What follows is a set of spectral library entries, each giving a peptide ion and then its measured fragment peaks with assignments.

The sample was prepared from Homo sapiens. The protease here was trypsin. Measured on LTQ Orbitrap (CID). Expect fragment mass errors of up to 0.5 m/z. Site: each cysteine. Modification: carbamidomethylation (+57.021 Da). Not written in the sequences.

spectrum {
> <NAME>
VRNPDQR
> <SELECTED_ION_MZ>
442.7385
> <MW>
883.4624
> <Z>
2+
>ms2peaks
- 157.09, 2
- 158.12, 1
- 175.17, 2 [y1]
- 226.10, 1
- 239.15, 4 [b2-NH3]
- 244.20, 1
- 251.10, 1
- 252.06, 1
- 256.24, 2
- 267.05, 4
- 268.14, 3
- 269.08, 2
- 285.17, 8 [y2-H2O]
- 286.12, 12 [y2-NH3]
- 287.26, 2
- 303.22, 76 [y2]
- 304.29, 8
- 370.30, 3 [b3]
- 411.69, 1
- 510.35, 2
- 515.37, 2
- 565.51, 2
- 582.35, 100 [b5]
- 583.37, 26 [b5 13C]
- 629.43, 3 [y5]
- 710.46, 2 [b6]
}
Estimated probability: 0.98

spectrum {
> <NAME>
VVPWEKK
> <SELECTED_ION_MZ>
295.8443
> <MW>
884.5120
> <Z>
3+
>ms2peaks
- 129.00, 1
- 135.97, 2
- 147.04, 1
- 171.07, 12 [a2]
- 199.12, 8 [b2]
- 312.36, 2
- 335.34, 18 [y5-H2O++]
- 344.34, 100 [y5++]
- 386.19, 1
- 393.94, 4 [y6++]
- 413.14, 2
- 449.33, 2
- 506.37, 2
- 541.36, 2
- 559.33, 1
}
Estimated probability: 0.98

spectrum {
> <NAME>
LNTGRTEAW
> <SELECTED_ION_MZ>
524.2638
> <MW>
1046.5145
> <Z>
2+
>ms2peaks
- 159.17, 3 [immonium W]
- 183.02, 4
- 188.02, 38
- 189.09, 3
- 205.05, 48 [y1]
- 206.12, 3
- 211.04, 9 [b2-NH3]
- 228.18, 21 [b2]
- 230.15, 3
- 258.24, 3
- 267.25, 4
- 276.21, 23 [y2]
- 277.15, 2
- 329.21, 5 [b3]
- 334.51, 6
- 343.27, 5
- 357.14, 2
- 369.24, 2 [b4-NH3]
- 378.20, 3
- 392.73, 6
- 393.37, 3
- 399.52, 4
- 401.94, 28 [y7-H2O++]
- 404.83, 8
- 410.69, 3
- 413.47, 22
- 414.44, 3
- 422.37, 3
- 435.27, 2
- 441.64, 4
- 442.30, 3
- 448.35, 7
- 449.84, 9
- 458.96, 42
- 459.91, 2
- 461.03, 3
- 462.24, 3
- 467.71, 3
- 470.40, 3
- 472.16, 11
- 472.98, 4
- 474.96, 2
- 475.79, 4
- 481.58, 5
- 484.21, 11
- 484.95, 3
- 488.20, 3 [y4-H2O]
- 489.22, 10
- 490.98, 3
- 492.59, 20
- 493.51, 17
- 494.92, 3
- 496.92, 3
- 497.74, 10
- 498.48, 4
- 527.40, 3
- 542.28, 7 [b5]
- 583.13, 6
- 587.67, 3
- 598.35, 10
- 599.42, 4
- 613.71, 4
- 616.47, 6
- 626.56, 3
- 643.37, 3 [b6]
- 644.39, 2
- 647.29, 2
- 651.20, 3
- 655.17, 3
- 662.02, 4
- 665.29, 5
- 671.67, 27
- 672.39, 3
- 712.37, 4
- 719.41, 36 [y6]
- 720.35, 13 [y6 13C]
- 730.32, 4
- 737.45, 5
- 754.44, 12 [b7-H2O]
- 755.41, 10
- 756.38, 3
- 764.43, 3
- 772.42, 34 [b7]
- 773.53, 10 [b7 13C]
- 802.39, 20 [y7-H2O]
- 803.38, 8
- 807.72, 3
- 808.40, 17
- 809.45, 6
- 820.33, 72 [y7]
- 821.40, 30 [y7 13C]
- 825.45, 35 [b8-H2O]
- 826.45, 35 [b8-NH3]
- 827.43, 5 [b8-NH3 13C]
- 843.43, 100 [b8]
- 844.50, 31 [b8 13C]
- 916.47, 5 [y8-H2O]
- 917.57, 5
- 934.40, 9 [y8]
- 935.37, 4 [y8 13C]
}
Estimated probability: 0.99